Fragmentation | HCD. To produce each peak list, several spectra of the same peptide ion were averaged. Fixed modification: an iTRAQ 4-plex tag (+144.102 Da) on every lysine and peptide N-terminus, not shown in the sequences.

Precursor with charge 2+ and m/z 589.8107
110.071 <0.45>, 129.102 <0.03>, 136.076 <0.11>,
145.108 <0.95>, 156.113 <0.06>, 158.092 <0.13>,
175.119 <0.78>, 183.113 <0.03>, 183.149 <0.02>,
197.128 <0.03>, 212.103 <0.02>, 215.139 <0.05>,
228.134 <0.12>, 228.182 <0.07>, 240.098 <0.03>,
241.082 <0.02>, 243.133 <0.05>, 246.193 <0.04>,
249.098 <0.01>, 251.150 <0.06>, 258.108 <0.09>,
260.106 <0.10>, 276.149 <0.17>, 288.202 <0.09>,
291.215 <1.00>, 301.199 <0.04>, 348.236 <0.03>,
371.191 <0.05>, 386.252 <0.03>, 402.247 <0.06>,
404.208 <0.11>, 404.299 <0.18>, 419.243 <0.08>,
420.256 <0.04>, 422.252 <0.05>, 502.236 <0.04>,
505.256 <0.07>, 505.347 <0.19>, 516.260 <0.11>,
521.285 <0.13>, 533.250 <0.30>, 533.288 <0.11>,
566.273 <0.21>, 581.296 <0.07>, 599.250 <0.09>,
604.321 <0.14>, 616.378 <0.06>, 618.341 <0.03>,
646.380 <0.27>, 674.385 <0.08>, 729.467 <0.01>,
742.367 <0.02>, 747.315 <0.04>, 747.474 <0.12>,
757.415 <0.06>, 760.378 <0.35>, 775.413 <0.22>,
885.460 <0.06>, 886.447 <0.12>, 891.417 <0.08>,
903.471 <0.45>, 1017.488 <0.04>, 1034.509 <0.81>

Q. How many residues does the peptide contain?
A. 8 amino acid residues.

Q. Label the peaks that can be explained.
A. 175.119 is y1 +R, 288.202 is y2 +I, 419.243 is y3 +M, 533.288 is y4 +N, 775.413 is y6 +EL, 903.471 is y7 +Q, 276.149 is b1 +M, 404.208 is b2 +Q, 533.250 is b3 +E, 760.378 is b5 +LN, 891.417 is b6 +M, 158.092 is y1-NH3, 516.260 is y4-NH3, 885.460 is y7-H2O, 886.447 is y7-NH3, 742.367 is b5-H2O, 505.256 is a3, 581.296 is precursor-NH3++, 371.191 is int. QEL, 145.108 is tag ion

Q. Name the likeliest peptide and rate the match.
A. MQELNMIR 0.99

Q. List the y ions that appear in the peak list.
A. y1, y2, y3, y4, y6 and y7.